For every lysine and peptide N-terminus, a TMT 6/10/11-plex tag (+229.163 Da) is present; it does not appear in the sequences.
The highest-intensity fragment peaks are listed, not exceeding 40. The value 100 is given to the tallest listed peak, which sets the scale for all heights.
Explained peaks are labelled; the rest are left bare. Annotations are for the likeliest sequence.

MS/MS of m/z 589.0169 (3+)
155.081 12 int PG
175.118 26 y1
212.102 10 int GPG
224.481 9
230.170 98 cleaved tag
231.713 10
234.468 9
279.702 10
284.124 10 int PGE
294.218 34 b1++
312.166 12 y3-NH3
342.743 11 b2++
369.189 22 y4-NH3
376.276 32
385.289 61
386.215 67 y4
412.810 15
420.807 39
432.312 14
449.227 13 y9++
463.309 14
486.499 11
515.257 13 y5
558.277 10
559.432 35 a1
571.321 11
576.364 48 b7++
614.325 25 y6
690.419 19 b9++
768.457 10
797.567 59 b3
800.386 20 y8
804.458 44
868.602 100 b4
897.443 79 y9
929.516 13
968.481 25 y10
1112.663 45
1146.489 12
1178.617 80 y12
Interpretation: KPLAPGEVEGPGR (prob. 99%)
Mods: only the fixed ones; Calculated mass: 1764.0300 Da; Precursor mass error: -0.6 ppm; Share of listed intensity explained: 69%; Cleavages seen: 9 of 12; Observed mass: 1764.029 Da; Residues the ladder does not order: G6-E7, G10-G12

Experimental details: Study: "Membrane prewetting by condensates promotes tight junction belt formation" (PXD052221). Organism(s): Canis lupus familiaris. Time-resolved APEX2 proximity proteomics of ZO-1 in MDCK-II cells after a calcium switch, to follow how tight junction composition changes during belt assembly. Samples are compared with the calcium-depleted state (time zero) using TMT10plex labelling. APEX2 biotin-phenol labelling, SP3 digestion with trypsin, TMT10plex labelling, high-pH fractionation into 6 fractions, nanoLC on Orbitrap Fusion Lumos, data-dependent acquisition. Conditions of this sample: strain: MDCK-II. Proteolytic enzyme: trypsin. What were the spectra measured on? Orbitrap Fusion Lumos.